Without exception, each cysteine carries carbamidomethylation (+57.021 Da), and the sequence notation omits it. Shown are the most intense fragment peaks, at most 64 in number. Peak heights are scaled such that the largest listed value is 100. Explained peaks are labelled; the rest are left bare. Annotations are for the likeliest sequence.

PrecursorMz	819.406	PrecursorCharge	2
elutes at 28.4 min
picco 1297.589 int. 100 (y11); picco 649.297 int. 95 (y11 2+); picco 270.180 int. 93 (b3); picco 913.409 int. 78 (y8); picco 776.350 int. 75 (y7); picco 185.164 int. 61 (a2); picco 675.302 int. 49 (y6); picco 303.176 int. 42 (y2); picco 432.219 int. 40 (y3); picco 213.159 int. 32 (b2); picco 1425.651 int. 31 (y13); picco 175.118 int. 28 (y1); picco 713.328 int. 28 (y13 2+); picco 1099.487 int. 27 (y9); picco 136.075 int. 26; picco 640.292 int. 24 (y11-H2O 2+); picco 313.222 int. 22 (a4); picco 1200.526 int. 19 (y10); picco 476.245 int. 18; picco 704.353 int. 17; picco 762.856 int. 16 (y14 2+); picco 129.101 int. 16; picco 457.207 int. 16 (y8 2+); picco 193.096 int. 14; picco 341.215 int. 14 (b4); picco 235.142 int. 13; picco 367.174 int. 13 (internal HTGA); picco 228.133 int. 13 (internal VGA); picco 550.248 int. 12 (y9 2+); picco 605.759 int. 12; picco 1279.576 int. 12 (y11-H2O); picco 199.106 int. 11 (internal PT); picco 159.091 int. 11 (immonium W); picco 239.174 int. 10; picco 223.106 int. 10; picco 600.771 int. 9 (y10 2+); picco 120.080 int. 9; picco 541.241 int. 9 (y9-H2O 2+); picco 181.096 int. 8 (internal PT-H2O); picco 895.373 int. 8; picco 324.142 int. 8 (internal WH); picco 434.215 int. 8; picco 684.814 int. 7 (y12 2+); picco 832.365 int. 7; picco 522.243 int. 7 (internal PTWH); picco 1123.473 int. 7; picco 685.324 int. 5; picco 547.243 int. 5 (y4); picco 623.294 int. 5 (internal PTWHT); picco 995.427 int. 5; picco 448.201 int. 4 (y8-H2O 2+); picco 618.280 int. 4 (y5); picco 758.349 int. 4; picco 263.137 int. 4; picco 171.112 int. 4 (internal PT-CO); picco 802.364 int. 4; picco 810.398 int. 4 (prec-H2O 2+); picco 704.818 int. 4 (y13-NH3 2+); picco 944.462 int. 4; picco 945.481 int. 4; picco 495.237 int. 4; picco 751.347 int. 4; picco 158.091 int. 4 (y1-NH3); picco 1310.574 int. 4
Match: IVGAPTWHTGADEQR (confident)
Molecular formula: C71H108N22O23; Monoisotopic mass: 1636.7958 Da; Matched intensity: 83%; Backbone bonds with an ion: 14 of 14; Protein: Flavodoxin-like domain-containing protein (PTTT1_LOCUS35102, A0A8J9X989); Residues: 84-98; Neutral mass: 1636.797 Da; Cleavage: one end was not made by the enzyme; Residues the ladder does not order: none

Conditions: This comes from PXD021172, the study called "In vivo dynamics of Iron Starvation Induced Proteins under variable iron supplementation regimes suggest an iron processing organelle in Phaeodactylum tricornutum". Taxon: Phaeodactylum tricornutum. Sample conditions: material: cells. Digestion protease: trypsin. Analysis was carried out on Q Exactive Plus.